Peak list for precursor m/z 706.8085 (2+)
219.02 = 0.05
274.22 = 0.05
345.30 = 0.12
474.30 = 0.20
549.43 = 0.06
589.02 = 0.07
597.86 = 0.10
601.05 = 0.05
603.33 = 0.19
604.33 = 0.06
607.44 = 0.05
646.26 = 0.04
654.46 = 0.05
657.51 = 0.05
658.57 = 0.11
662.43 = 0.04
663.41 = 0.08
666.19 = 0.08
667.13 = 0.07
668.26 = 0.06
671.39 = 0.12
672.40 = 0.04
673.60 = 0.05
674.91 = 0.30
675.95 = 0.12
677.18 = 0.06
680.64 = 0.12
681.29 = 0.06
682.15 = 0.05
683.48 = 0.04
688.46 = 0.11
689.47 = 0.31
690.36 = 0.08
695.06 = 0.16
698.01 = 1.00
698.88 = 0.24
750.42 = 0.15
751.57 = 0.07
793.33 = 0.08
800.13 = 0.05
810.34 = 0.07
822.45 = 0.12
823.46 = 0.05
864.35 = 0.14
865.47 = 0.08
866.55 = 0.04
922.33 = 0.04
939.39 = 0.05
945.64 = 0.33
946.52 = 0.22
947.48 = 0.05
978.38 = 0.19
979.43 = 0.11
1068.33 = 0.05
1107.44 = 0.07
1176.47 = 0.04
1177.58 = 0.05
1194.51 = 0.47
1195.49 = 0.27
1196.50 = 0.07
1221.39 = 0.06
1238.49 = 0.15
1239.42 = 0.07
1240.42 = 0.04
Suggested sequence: AM(+15.99)SENNFEEAVR
Est. probability: 99%
Mods: oxidation on M2
Chemical formula: C57H89N17O23S
Monoisotopic mass: 1411.6038 Da
Assignments: 698.01 is prec-H2O++ | 1194.51 is y(10) | 1195.49 is y(10) 13C | 474.30 is y(4) | 603.33 is y(5) | 978.38 is y(8) | 750.42 is y(6) | 1238.49 is b(11) | 864.35 is y(7) | 671.39 is y(11)++ | 345.30 is y(3) | 979.43 is y(8) 13C | 597.86 is y(10)++ | 663.41 is b(6) | 865.47 is y(7) 13C | 793.33 is b(7)-NH3 | 1107.44 is y(9) | 1239.42 is b(11) 13C | 751.57 is y(6) 13C | 810.34 is b(7) | 604.33 is y(5) 13C | 274.22 is y(2) | 1177.58 is y(10)-NH3 | 219.02 is b(2) | 1068.33 is b(9) | 939.39 is b(8) | 1176.47 is y(10)-H2O | 646.26 is b(6)-NH3 | 922.33 is b(8)-NH3

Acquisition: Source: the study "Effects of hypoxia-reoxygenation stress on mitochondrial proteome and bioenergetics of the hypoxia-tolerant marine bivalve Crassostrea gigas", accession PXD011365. Material from Magallana gigas was analysed. Digestion was done with trypsin. Fragment masses are of low resolution, good to about 0.5 m/z.